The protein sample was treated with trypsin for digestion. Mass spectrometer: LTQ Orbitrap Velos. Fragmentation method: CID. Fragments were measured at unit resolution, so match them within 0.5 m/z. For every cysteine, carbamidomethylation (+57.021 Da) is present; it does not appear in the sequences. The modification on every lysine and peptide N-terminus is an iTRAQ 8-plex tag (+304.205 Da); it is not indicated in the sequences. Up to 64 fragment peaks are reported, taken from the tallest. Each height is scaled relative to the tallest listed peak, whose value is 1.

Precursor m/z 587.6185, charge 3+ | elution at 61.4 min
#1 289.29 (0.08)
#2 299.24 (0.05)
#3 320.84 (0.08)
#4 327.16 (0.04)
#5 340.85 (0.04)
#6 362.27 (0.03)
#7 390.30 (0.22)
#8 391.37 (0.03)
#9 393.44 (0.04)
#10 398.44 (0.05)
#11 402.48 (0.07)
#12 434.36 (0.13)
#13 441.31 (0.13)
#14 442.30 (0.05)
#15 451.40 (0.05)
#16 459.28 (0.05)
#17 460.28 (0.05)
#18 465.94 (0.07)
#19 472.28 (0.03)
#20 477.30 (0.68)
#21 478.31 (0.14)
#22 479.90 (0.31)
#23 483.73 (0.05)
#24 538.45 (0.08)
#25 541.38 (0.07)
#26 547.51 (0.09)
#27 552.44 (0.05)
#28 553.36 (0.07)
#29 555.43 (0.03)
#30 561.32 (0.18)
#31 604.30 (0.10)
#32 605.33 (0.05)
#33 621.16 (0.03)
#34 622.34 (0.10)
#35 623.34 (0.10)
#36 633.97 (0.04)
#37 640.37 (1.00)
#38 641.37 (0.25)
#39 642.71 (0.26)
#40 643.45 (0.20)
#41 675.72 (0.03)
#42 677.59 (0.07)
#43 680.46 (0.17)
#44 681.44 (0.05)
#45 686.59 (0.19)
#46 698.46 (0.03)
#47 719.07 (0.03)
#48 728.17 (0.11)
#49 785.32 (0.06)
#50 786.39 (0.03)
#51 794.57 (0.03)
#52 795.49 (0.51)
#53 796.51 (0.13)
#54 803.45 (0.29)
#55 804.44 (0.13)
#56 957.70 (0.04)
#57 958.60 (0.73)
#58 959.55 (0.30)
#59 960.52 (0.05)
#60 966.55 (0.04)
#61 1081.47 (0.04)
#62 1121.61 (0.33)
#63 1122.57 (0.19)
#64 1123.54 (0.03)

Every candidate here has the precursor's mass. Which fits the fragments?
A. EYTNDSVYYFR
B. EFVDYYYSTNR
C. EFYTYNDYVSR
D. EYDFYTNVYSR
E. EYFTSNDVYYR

Answer B: EFVDYYYSTNR. b and y ions matched to peaks: 2 for A, 16 for B, 2 for C, 3 for D and 1 for E.

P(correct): 99%
Annotated peaks:
* 289.29 = y2+
* 390.30 = y3+
* 477.30 = y4+
* 640.37 = y5+
* 320.84 = y5++
* 803.45 = y6+
* 402.48 = y6++
* 966.55 = y7+
* 483.73 = y7++
* 1081.47 = y8+
* 541.38 = y8++
* 434.36 = b1+
* 680.46 = b3+
* 795.49 = b4+
* 958.60 = b5+
* 479.90 = b5++
* 1121.61 = b6+
* 561.32 = b6++
* 642.71 = b7++
* 686.59 = b8++
* 459.28 = y4-H2O+
* 460.28 = y4-NH3+
* 622.34 = y5-H2O+
* 728.17 = b9-H2O++
* 553.36 = a2+
* 391.37 = y3+ 13C
* 478.31 = y4+ 13C
* 641.37 = y5+ 13C
* 681.44 = b3+ 13C
* 796.51 = b4+ 13C
* 804.44 = y6+ 13C
* 959.55 = b5+ 13C
* 1122.57 = b6+ 13C